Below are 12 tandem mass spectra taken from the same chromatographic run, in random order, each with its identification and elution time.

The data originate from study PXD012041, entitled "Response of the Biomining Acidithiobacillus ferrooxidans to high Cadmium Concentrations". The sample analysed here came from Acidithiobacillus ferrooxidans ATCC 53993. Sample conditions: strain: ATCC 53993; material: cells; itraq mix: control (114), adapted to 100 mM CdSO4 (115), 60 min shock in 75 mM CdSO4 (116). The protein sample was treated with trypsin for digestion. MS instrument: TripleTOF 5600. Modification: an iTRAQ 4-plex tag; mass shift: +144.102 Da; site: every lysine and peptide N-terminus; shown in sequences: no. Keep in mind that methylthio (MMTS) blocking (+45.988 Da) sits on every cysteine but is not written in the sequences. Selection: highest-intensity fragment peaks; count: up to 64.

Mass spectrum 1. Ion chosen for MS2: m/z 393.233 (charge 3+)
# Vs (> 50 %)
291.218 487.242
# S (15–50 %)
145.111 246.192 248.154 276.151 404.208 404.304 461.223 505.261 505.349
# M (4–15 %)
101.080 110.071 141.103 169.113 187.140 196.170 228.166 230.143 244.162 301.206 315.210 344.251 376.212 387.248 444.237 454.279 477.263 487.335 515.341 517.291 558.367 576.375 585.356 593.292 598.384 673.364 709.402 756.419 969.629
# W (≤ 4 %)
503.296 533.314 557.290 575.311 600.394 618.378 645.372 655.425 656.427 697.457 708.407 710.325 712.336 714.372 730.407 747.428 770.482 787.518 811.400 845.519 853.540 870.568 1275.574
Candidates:
* MQTPATIK (confidence 99%)
Identified fragments:
145.111  cleaved tag
248.154  a1
276.151  b1
291.218  y1
376.212  a2
404.208  b2
404.304  y2
477.263  a3
487.242  b3-H2O
487.335  y3-H2O
505.261  b3
505.349  y3
558.367  y4-H2O
576.375  y4
655.425  y5-H2O
656.427  y5-NH3
RT: 49.3 min

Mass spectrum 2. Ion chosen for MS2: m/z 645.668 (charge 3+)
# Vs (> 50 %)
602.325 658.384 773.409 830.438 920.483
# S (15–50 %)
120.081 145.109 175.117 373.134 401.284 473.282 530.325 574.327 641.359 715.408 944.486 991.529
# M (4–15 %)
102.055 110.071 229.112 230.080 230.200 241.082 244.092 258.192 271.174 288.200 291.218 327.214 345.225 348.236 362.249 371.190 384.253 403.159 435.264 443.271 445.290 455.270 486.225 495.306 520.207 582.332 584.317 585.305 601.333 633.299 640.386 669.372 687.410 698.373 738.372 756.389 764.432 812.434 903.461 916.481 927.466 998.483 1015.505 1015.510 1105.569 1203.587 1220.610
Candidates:
* LSQELDNAFDQELIR (confidence 99%)
Identified fragments:
102.055  immonium E
120.081  immonium F
145.109  cleaved tag
175.117  y1
230.200  a1
244.092  int(DQ)
258.192  b1
271.174  y2-NH3
288.200  y2
327.214  b2-H2O
345.225  b2
371.190  int(QEL)
373.134  int(DQE)
401.284  y3
445.290  a3
455.270  b3-H2O
473.282  b3
530.325  y4
574.327  a4
584.317  b4-H2O
585.305  b4-NH3
602.325  b4
640.386  y5-H2O
641.359  y5-NH3
658.384  y5
687.410  a5
698.373  b5-NH3
715.408  b5
756.389  y6-NH3
773.409  y6
812.434  b6-H2O
830.438  b6
903.461  y7-NH3
916.481  a7
920.483  y7
927.466  b7-NH3
944.486  b7
991.529  y8
998.483  b8-NH3
1015.510  b8
1105.569  y9
1203.587  y10-NH3
1220.610  y10
RT: 129.9 min

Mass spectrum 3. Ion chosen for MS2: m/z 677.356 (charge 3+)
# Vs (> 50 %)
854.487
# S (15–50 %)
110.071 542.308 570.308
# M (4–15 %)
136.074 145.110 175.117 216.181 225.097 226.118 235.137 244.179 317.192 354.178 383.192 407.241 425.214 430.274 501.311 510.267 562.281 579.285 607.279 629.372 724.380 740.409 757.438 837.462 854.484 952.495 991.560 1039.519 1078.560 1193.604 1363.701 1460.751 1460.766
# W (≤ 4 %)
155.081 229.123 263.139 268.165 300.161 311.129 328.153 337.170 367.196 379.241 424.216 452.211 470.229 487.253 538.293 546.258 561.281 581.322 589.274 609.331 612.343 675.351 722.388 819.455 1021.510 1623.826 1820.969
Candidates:
* VYYPGLDSHPQQALAAR (confidence 99%)
Identified fragments:
110.071  immonium H
136.074  immonium Y
145.110  cleaved tag
155.081  int(PG)
175.117  y1
216.181  a1
225.097  int(SH)
226.118  int(PQ)
244.179  b1
268.165  int(PGL)
300.161  y3-NH3
317.192  y3
354.178  int(PQQ)
379.241  a2
383.192  int(PGLD)
407.241  b2
425.214  int(PQQA)
430.274  y4
501.311  y5
542.308  a3
570.308  b3
607.279  int(PGLDSH)
609.331  int(PQQALA)
612.343  y6-NH3
629.372  y6
724.380  b5
740.409  y7-NH3
757.438  y7
819.455  b6-H2O
837.462  b6
854.484  y8
952.495  b7
991.560  y9
1021.510  b8-H2O
1039.519  b8
1078.560  y10
1193.604  y11
1363.701  y13
1460.766  y14
1623.826  y15
RT: 81.4 min

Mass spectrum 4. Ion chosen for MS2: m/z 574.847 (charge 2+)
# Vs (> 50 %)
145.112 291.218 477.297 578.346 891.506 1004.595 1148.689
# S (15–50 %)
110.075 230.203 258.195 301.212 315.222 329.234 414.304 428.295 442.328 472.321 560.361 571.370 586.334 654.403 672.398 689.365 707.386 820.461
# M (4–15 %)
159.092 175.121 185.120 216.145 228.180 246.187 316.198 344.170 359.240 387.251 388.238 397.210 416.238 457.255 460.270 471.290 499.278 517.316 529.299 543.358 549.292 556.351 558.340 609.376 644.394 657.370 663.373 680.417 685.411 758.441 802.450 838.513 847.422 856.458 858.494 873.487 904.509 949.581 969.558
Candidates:
* IALETWK (confidence 99%)
Identified fragments:
159.092  immonium W
230.203  a1
258.195  b1
291.218  y1
329.234  b2
460.270  y2-NH3
477.297  y2
571.370  b4
578.346  y3
654.403  b5-H2O
672.398  b5
689.365  y4-H2O
707.386  y4
802.450  y5-H2O
820.461  y5
858.494  b6
873.487  y6-H2O
891.506  y6
RT: 84.2 min

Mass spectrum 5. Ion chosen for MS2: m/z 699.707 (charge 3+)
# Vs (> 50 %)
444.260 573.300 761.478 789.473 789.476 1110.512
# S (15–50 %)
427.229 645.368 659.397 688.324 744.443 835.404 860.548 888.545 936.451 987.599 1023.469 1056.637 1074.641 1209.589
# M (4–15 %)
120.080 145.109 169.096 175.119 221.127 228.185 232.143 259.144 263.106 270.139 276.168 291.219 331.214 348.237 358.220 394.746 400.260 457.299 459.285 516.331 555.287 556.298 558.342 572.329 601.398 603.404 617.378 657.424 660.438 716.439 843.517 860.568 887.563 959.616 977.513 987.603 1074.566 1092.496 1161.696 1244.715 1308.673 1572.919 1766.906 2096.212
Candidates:
* SVKGEVVSSTFDEPATR (confidence 99%)
Identified fragments:
120.080  immonium F
145.109  cleaved tag
175.119  y1
232.143  b1
259.144  y2-NH3
263.106  int(FD)
276.168  y2
331.214  b2
427.229  y4-NH3
444.260  y4
555.287  y5-H2O
558.342  int(VKGE)
572.329  b9-H2O²⁺
573.300  y5
603.404  b3
660.438  b4
688.324  y6
761.478  a5
789.473  b5
835.404  y7
860.548  a6
888.545  b6
936.451  y8
959.616  a7
987.603  b7
1023.469  y9
1056.637  b8-H2O
1074.641  b8
1092.496  y10-H2O
1110.512  y10
1161.696  b9
1209.589  y11
1244.715  b10-H2O
1308.673  y12
1766.906  y15
RT: 67.5 min

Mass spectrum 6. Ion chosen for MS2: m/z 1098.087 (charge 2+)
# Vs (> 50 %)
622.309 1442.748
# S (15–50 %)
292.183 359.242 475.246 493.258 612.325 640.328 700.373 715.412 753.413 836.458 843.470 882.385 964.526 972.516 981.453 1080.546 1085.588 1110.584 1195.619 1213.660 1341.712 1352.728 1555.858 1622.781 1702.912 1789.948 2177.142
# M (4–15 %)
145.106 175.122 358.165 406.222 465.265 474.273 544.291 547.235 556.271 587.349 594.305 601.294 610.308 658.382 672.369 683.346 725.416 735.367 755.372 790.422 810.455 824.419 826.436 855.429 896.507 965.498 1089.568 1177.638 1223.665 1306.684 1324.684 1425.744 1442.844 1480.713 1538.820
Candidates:
* FNSFITQQLEQGAIDALR (confidence 99%)
Identified fragments:
175.122  y1
292.183  b1
359.242  y3
406.222  b2
465.265  a3
474.273  y4
475.246  b3-H2O
493.258  b3
587.349  y5
612.325  a4
622.309  b4-H2O
640.328  b4
658.382  y6
715.412  y7
725.416  a5
753.413  b5
826.436  y8-NH3
836.458  b6-H2O
843.470  y8
965.498  b7-NH3
972.516  y9
1085.588  y10
1089.568  prec-NH3²⁺
1110.584  b8
1213.660  y11
1223.665  b9
1324.684  y12-NH3
1341.712  y12
1352.728  b10
1425.744  y13-NH3
1442.748  y13
1538.820  y14-NH3
1555.858  y14
1702.912  y15
1789.948  y16
RT: 161.1 min

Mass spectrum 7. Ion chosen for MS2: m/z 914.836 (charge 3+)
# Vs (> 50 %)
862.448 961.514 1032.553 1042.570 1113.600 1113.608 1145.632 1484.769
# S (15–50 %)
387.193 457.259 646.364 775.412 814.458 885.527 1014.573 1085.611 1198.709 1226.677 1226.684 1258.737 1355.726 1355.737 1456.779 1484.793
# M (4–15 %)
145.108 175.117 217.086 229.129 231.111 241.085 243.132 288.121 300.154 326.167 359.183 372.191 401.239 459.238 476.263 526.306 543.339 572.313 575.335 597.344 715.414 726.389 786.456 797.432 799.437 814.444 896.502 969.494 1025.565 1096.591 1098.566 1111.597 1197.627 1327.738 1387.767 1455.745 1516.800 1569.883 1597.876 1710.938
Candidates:
* IERAEAVEAIEEILAVSEAVMVAR (confidence 99%)
Identified fragments:
145.108  cleaved tag
175.117  y1
229.129  y2-NH3
243.132  int(IE)
288.121  int(SEA)
300.154  int(EAV)
457.259  b7²⁺
459.238  y4-NH3
476.263  y4
526.306  b3-NH3
543.339  b3
575.335  y5
597.344  b4-NH3
646.364  y6
726.389  b5-NH3
775.412  y7
786.456  a6
797.432  b6-NH3
799.437  b13²⁺
814.458  b6
862.448  y8
896.502  b7-NH3
961.514  y9
1014.573  a8
1032.553  y10
1042.570  b8
1085.611  a9
1096.591  b9-NH3
1113.600  b9
1145.632  y11
1226.684  b10
1258.737  y12
1327.738  a11
1355.726  b11
1387.767  y13
1456.779  a12
1484.769  b12
1516.800  y14
1597.876  b13
1710.938  b14
RT: 191.6 min

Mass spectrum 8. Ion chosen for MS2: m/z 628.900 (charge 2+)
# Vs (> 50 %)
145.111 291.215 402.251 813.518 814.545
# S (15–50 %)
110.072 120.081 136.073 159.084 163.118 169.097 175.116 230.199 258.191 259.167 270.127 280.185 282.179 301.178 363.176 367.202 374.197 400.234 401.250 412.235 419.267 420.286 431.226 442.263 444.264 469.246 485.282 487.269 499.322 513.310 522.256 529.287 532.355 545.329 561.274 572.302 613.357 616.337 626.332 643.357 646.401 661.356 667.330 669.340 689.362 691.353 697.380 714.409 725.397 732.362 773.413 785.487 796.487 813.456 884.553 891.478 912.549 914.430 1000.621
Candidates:
* IWPAIIQK (confidence 95%)
Identified fragments:
230.199  a1
258.191  b1
291.215  y1
402.251  y2-NH3
419.267  y2
444.264  b2
532.355  y3
796.487  y6-NH3
813.518  y6
RT: 106.0 min

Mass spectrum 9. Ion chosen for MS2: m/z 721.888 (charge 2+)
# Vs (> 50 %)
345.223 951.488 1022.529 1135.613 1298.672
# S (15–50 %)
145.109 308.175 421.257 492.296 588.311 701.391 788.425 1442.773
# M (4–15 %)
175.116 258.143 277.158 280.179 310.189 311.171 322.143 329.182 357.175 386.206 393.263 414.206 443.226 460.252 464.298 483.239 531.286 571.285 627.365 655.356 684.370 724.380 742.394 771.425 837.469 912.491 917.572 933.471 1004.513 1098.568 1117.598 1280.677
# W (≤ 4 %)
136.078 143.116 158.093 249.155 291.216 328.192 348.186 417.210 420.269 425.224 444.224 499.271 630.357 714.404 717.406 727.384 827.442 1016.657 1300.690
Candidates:
* YLAYSLGADGIR (confidence 99%)
Identified fragments:
136.078  immonium Y
145.109  cleaved tag
158.093  y1-NH3
175.116  y1
258.143  int(SLG)
280.179  a1
308.175  b1
322.143  int(AYS)
328.192  y3-NH3
329.182  int(SLGA)
345.223  y3
357.175  int(LGAD)
386.206  y8-NH3²⁺
393.263  a2
421.257  b2
443.226  y4-NH3
460.252  y4
464.298  a3
492.296  b3
531.286  y5
571.285  y6-NH3
588.311  y6
627.365  a4
655.356  b4
684.370  y7-NH3
701.391  y7
724.380  b5-H2O
742.394  b5
788.425  y8
837.469  b6-H2O
912.491  b7
933.471  y9-H2O
951.488  y9
1004.513  y10-H2O
1022.529  y10
1098.568  b9
1117.598  y11-H2O
1135.613  y11
1442.773  prec
RT: 98.8 min

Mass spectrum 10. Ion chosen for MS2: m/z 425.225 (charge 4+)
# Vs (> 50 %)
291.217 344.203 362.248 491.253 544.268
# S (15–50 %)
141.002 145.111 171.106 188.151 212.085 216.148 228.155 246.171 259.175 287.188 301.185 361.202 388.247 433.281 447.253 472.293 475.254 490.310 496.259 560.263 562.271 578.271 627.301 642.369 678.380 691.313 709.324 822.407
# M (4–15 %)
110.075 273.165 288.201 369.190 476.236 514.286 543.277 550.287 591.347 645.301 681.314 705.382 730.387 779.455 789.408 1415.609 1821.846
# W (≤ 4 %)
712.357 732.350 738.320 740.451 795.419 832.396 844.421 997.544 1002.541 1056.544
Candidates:
* AAGMSM[Oxidation]IPTSTGAAK (confidence 90%)
* AAGM[Oxidation]SMIPTSTGAAK (confidence 10%)
Identified fragments (top candidate):
188.151  a1
216.148  b1
287.188  b2
291.217  y1
344.203  b3
362.248  y2
433.281  y3
447.253  a4
475.254  b4
490.310  y4
544.268  b5-H2O
562.271  b5
591.347  y5
678.380  y6
681.314  a6
691.313  b6-H2O
709.324  b6
822.407  b7
RT: 56.3 min

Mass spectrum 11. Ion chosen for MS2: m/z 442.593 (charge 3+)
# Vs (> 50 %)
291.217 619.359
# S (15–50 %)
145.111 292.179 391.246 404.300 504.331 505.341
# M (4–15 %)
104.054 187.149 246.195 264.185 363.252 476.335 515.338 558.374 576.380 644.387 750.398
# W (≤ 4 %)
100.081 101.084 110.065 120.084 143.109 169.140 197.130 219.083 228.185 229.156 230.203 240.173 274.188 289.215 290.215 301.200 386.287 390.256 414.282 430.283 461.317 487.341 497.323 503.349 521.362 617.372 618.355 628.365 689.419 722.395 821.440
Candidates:
* FVIDMATLK (confidence 99%)
Identified fragments:
104.054  immonium M
120.084  immonium F
145.111  cleaved tag
264.185  a1
274.188  y1-NH3
291.217  y1
292.179  b1
363.252  a2
386.287  y2-H2O
391.246  b2
404.300  y2
476.335  a3
487.341  y3-H2O
504.331  b3
505.341  y3
558.374  y4-H2O
576.380  y4
619.359  b4
689.419  y5-H2O
750.398  b5
821.440  b6
RT: 115.2 min

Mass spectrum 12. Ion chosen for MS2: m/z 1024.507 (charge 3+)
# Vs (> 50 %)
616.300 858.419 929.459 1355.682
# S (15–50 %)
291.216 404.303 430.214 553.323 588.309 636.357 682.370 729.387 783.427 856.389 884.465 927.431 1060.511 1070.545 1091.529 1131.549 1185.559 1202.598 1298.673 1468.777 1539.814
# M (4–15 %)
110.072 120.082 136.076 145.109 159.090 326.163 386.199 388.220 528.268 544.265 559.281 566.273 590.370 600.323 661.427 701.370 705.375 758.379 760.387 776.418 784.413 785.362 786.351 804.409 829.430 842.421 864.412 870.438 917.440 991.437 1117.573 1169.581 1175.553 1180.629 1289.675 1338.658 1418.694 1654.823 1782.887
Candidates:
* GGGNWLEAMAASGADALGLDWTTELGHAR (confidence 99%)
Identified fragments:
110.072  immonium H
145.109  cleaved tag
159.090  immonium W
430.214  b4
553.323  y5
588.309  a5
616.300  b5
682.370  y6
729.387  b6
783.427  y7
858.419  b7
884.465  y8
929.459  b8
1060.511  b9
1070.545  y9
1131.549  b10
1185.559  y10
1202.598  b11
1298.673  y11
1338.658  y12-NH3
1355.682  y12
1468.777  y13
1539.814  y14
1654.823  y15
1782.887  y17
RT: 186.9 min